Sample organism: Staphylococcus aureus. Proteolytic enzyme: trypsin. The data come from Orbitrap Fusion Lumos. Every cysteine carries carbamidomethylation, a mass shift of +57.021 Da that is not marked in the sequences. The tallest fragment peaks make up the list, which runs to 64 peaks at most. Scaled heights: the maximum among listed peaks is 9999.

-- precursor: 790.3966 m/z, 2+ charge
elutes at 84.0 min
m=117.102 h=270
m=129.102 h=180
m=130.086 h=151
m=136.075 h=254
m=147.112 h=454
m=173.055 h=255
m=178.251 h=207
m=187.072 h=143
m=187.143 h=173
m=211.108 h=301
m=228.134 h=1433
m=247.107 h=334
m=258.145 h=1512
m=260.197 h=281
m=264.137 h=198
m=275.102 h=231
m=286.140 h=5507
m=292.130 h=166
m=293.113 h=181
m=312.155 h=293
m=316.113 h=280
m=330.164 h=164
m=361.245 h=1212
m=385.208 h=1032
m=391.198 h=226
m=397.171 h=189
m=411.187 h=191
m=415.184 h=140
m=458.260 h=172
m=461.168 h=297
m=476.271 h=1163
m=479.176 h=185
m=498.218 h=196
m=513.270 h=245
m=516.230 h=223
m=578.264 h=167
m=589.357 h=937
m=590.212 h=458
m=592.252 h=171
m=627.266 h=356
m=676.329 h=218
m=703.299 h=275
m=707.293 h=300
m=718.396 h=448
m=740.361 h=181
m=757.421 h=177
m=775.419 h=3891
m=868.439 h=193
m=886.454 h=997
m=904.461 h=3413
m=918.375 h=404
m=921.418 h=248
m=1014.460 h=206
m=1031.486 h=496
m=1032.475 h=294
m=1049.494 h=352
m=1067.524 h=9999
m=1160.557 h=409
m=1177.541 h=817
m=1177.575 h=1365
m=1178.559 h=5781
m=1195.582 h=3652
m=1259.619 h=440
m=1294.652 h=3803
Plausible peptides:
1. DGIVQYEGELDTLK | 0.99
Elemental formula: C69H110N16O26
Theoretical neutral mass: 1578.7777 Da
Precursor error: +0.6 ppm
Cleavages seen: 12 of 13
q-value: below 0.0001
Source protein: Translation initiation factor IF-2 (infB, P65133)
Residues: 651-664
Organism: Staphylococcus aureus
Measured neutral mass: 1578.779 Da
Stretches of unproven order: D1-G2
Interpreted peaks: 129.102 = y1-H2O | 130.086 = y1-NH3 | 136.075 = Y immonium | 147.112 = y1 | 173.055 = b2 | 187.072 = internal EG | 228.134 = internal VQ | 258.145 = a3 | 260.197 = y2 | 275.102 = internal YE-H2O | 286.140 = b3 | 292.130 = internal QY | 293.113 = internal YE | 312.155 = internal LDT-H2O | 316.113 = internal EGE | 330.164 = internal LDT | 361.245 = y3 | 385.208 = b4 | 391.198 = internal VQY | 415.184 = internal GELD | 458.260 = y4-H2O | 476.271 = y4 | 479.176 = internal YEGE | 513.270 = b5 | 589.357 = y5 | 676.329 = b6 | 718.396 = y6 | 775.419 = y7 | 886.454 = y8-H2O | 904.461 = y8 | 1067.524 = y9 | 1177.575 = y10-H2O | 1178.559 = y10-NH3 | 1195.582 = y10 | 1294.652 = y11